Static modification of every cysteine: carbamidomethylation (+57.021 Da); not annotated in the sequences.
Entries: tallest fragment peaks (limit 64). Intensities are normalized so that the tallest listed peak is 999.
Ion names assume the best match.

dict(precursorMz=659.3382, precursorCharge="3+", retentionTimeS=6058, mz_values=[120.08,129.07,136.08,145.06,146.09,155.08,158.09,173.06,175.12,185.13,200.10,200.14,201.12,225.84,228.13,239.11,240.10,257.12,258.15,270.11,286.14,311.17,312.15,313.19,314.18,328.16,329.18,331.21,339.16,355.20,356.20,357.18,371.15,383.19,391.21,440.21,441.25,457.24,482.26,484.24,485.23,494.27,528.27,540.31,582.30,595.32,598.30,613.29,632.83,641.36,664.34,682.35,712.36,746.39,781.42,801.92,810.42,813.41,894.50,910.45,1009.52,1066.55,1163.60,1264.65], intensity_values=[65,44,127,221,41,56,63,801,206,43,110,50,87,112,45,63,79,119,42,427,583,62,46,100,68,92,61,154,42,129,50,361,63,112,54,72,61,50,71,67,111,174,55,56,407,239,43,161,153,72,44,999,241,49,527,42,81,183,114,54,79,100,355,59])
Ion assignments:
mz,ion
175.12,y1
331.21,y3
494.27,y4
595.32,y5
682.35,y6
781.42,y7
391.21,y7^2
894.50,y8
1009.52,y9
1066.55,y10
1163.60,y11
582.30,y11^2
1264.65,y12
632.83,y12^2
746.39,y14^2
810.42,y15^2
173.06,b1
286.14,b2
357.18,b3
485.23,b4
613.29,b5
712.36,b6
813.41,b7
158.09,y1-NH3
314.18,y3-NH3
664.34,y6-H2O
801.92,y15-NH3^2
339.16,b3-H2O
145.06,a1
258.15,a2
329.18,a3
457.24,a4
155.08,internal PG
185.13,internal LA
200.10,internal AQ
200.14,internal QV-CO
201.12,internal VT
228.13,internal QV
257.12,internal QQ
270.11,internal PGD
313.19,internal LAQ
328.16,internal AQQ
355.20,internal VTPG
371.15,internal TPGD
383.19,internal PGDI
441.25,internal LAQQ
482.26,internal PGDIV
136.08,Y immonium
Sequence: [+43.0058]-ELAQQVTPGDIVSTYGVR
Posterior probability: 0.90
Mods: carbamylation on the N-terminus; Chemical formula: C85H138N24O30; Monoisotopic mass: 1975.0011 Da; Matched intensity: 90%; Bonds covered: 16 of 17; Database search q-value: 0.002

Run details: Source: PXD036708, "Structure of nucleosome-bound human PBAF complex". The sample material stems from Homo sapiens. Sample details: strain: Expi293F; material: purified recombinant PBAF complex bound to acetylated nucleosome; treatment: DSS cross-linking with ADP-BeF3. Digestion: trypsin. Spectra were acquired by HCD fragmentation; the instrument was Q Exactive.